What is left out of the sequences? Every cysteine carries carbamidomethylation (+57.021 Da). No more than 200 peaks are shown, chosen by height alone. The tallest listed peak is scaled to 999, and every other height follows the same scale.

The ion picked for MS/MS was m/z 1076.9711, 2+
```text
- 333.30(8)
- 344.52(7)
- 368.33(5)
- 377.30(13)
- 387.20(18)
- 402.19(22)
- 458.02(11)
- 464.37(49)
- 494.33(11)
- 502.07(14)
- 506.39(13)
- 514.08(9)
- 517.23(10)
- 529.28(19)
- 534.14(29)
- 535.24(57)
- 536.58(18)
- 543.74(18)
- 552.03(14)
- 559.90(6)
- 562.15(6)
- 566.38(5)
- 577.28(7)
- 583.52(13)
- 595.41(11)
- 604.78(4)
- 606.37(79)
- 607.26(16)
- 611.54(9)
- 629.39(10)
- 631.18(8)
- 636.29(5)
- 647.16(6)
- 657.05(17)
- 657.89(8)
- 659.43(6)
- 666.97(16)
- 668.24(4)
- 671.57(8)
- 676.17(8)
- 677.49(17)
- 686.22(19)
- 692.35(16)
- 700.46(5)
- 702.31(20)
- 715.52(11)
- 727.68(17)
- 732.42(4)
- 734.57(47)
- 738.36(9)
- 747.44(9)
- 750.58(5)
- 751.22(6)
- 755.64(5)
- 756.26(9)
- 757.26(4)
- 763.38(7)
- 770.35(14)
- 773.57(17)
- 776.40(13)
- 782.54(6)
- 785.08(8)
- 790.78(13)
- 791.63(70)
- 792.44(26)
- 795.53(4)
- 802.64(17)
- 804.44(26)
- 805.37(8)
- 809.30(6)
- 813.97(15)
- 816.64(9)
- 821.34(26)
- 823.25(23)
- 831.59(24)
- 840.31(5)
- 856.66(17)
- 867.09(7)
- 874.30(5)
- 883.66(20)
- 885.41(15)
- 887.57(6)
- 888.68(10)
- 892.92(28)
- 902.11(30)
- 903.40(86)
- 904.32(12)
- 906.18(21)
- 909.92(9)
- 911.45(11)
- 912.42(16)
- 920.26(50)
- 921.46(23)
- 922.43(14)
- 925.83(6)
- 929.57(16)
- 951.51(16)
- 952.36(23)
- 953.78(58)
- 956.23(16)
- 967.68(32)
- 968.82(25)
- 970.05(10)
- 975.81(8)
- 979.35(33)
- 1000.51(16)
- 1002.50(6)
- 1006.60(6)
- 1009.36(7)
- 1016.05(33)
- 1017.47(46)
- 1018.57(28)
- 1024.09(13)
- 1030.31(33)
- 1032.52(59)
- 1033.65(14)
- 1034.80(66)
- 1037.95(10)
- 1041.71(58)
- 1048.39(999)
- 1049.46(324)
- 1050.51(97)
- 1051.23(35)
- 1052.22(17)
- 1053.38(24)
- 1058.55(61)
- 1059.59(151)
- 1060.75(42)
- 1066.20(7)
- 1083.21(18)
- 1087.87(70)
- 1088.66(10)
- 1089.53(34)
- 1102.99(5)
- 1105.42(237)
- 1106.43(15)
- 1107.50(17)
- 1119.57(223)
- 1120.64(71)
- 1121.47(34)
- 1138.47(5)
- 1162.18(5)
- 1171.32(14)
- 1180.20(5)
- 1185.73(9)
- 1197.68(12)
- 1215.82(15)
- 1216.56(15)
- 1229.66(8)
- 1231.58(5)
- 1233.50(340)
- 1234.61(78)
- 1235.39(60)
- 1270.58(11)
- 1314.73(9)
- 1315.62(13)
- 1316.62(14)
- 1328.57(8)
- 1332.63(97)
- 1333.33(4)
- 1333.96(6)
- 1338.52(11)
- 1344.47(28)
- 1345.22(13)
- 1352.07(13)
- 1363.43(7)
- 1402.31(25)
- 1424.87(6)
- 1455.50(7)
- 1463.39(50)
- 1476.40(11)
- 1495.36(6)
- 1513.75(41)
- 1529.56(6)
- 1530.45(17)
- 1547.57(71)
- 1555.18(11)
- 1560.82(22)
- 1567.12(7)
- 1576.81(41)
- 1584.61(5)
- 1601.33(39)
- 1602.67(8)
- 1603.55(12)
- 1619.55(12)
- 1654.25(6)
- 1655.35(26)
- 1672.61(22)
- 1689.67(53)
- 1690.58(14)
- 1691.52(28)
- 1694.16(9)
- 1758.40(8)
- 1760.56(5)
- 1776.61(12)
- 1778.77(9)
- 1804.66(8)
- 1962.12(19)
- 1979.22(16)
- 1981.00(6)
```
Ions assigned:
464.37  y4
535.24  y5 +A
606.37  y6 +A
734.57  y8 +GA
791.63  y9 +G
1048.39  y11 +PC
1119.57  y12 +A
1233.50  y13 +N
1332.63  y14 +V
1576.81  y16 +DE
1041.71  y20^2+
821.34  b7
920.26  b8 +V
1105.42  b10 +NA
1547.57  b15
1689.67  b17 +AA
1030.31  y11-H2O
804.44  b7-NH3
903.40  b8-NH3
1017.47  b9-NH3
1344.47  b12-H2O
1672.61  b17-NH3
607.26  y6 isotope
792.44  y9 isotope
805.37  b7-NH3 isotope
904.32  b8-NH3 isotope
1018.57  b9-NH3 isotope
1049.46  y11 isotope
1106.43  b10 isotope
1120.64  y12 isotope
1234.61  y13 isotope
1690.58  b17 isotope
ID: AFNEDDEVNAPCGGAAASTTR 99%
Share of listed intensity explained: 55%; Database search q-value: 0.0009; Source protein: Copper acquisition factor BIM1-like domain-containing protein (M408DRAFT_325468, A0A0C3BR11); Protein positions: 29-49; Species: Serendipita vermifera; Precursor neutral mass: 2151.928 Da

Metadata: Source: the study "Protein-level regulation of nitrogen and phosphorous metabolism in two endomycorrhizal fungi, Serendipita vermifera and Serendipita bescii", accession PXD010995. Sample species: Serendipita vermifera MAFF 305830. Sample details: method: 2D LC-MS/MS, LTQ Orbitrap. Digestion of the proteins employed trypsin. MS2 resolution: low (0.5 m/z tolerance).